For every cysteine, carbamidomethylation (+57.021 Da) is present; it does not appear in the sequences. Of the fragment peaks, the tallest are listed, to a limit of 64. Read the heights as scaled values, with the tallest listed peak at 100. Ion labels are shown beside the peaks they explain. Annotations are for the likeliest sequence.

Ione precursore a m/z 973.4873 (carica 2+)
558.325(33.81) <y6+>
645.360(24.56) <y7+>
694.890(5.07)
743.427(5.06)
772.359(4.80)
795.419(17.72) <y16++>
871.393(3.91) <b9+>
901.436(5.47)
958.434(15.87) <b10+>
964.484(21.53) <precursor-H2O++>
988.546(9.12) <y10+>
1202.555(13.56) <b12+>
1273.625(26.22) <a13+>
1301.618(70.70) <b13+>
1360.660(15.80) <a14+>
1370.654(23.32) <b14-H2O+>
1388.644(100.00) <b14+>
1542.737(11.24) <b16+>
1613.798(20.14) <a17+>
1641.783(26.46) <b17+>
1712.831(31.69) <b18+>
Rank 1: SGPDSDGRVSPFVSPGVASK, probability 0.90
Calculated monoisotopic mass: 1944.9541 Da; Intensity explained: 96%; Bonds covered: 9 of 19; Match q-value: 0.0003; Order taken from the database: S1-D4, S5-V9, P11-F12, P15-G16, S19-K20

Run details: The sample was taken from Arabidopsis thaliana. Experimental condition: material: rosette leaf, StrepTactin affinity eluate. Digestion was done with trypsin. These spectra were measured on Q Exactive.